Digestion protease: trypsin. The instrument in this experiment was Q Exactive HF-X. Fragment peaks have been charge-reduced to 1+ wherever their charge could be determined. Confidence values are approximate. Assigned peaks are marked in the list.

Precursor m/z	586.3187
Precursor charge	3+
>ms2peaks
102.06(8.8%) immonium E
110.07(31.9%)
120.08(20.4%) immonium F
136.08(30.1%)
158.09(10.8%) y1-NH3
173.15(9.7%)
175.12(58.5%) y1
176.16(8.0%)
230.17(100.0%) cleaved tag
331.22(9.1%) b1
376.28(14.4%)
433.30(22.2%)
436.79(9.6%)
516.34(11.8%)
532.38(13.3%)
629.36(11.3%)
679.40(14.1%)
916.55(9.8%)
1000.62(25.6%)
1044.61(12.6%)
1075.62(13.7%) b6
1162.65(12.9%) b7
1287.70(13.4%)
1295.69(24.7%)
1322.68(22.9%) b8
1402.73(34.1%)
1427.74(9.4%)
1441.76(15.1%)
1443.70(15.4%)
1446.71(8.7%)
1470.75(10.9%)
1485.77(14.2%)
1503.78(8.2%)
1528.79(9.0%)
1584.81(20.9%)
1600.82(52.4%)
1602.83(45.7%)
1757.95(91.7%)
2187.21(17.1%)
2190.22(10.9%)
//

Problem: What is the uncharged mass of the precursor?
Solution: A neutral mass of 1755.934 Da follows from (m/z − 1.00728) × 3.

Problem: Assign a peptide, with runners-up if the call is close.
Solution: [+229.1629]-TSEK[+229.1629]NGSC[+57.0215]FLR (firm)

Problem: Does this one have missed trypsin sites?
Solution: Yes, 1; the enzyme did not cut after K4.